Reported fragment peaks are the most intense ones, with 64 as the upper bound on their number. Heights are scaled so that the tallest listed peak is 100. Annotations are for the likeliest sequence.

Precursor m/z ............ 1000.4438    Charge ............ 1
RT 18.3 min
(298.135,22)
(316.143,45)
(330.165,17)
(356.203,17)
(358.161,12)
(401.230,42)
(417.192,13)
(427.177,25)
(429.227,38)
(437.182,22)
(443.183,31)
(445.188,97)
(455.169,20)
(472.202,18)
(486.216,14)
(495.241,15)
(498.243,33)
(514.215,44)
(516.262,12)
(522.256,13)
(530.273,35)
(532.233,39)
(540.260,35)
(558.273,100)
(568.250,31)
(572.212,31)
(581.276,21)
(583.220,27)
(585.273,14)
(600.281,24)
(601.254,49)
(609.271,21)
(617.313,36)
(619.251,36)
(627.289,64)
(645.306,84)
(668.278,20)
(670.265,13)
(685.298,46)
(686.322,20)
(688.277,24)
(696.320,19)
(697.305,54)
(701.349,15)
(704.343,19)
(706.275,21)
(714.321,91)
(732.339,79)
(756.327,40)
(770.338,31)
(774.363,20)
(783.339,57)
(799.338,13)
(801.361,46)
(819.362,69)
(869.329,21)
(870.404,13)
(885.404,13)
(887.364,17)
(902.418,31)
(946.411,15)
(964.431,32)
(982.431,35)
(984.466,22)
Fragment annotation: 443.183 is y(4); 572.212 is y(5); 685.298 is y(6); 887.364 is y(8); 316.143 is b(3); 429.227 is b(4); 558.273 is b(5); 645.306 is b(6); 732.339 is b(7); 819.362 is b(8); 869.329 is y(8)-18; 540.260 is b(5)-18; 627.289 is b(6)-18; 714.321 is b(7)-18; 801.361 is b(8)-18; 401.230 is a(4); 530.273 is a(5); 617.313 is a(6); 704.343 is a(7); 982.431 is p-18; 330.165 is int(LES); 358.161 is int(DLE); 417.192 is int(LESS); 445.188 is int(SDLE)
Leading candidate: LSDLESSSY
Confidence: 99%
Close rivals: none in contention
Modified residues: none
Molecular formula: C42H65N9O19
Theoretical neutral mass: 999.4397 Da
Mass error: -3.1 ppm
Intensity explained: 53%
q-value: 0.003
Source protein: Nuclear factor 1 A-type (NFIA, Q12857)
Residues: 246-254

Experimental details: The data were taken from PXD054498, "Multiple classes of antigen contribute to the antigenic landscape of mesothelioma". The sample was obtained from Homo sapiens. Sample details: material: pleural effusion cells; clinical group: epithelioid malignant pleural mesothelioma; extract: HLA class I peptides (W6/32 immunoprecipitation). The spectra come from peptides that were not subjected to protease digestion. The mass spectrometer used for acquisition was Bruker Daltonics timsTOF series.